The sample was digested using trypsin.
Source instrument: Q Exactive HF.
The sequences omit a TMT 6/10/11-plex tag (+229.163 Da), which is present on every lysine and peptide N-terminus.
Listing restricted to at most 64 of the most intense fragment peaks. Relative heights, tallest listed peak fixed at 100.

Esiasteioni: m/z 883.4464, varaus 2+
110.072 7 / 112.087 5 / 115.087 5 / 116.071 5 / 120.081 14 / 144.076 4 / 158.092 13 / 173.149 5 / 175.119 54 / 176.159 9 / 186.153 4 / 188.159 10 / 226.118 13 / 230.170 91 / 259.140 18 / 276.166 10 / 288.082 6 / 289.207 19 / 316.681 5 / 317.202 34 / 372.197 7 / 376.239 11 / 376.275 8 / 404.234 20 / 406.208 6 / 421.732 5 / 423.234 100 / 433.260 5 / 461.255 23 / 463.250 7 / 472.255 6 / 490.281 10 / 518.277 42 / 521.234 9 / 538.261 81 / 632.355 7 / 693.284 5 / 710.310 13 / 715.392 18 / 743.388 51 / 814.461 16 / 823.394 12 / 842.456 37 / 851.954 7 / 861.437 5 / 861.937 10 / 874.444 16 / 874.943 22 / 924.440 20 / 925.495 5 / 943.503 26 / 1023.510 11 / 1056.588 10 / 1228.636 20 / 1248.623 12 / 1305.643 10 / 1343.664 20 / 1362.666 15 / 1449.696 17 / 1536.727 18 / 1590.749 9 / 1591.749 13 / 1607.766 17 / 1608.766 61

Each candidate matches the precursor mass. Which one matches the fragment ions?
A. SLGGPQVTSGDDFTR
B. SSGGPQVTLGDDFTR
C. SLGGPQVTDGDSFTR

It's B: SSGGPQVTLGDDFTR. The b and y ion matches total 11 for A, 22 for B and 7 for C.

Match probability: 0.99
Annotation: 112.087 Imm-R-NH3; 120.081 Imm-F; 158.092 y1-NH3; 175.119 y1; 226.118 internal PQ; 230.170 whole tag; 259.140 y2-NH3; 276.166 y2; 288.082 internal GDD; 289.207 a1; 317.202 b1; 376.239 a2; 404.234 b2; 406.208 y3-NH3; 423.234 y3; 433.260 a3; 461.255 b3; 490.281 a4; 518.277 b4; 521.234 y4-NH3; 538.261 y4; 693.284 y6-NH3; 710.310 y6; 715.392 a6; 743.388 b6; 814.461 a7; 823.394 y7; 842.456 b7; 874.444 precursor-H2O++; 874.943 precursor-NH3++; 924.440 y8; 925.495 b8-H2O; 943.503 b8; 1023.510 y9; 1056.588 b9; 1228.636 b11; 1248.623 y11; 1305.643 y12; 1343.664 b12; 1362.666 y13; 1449.696 y14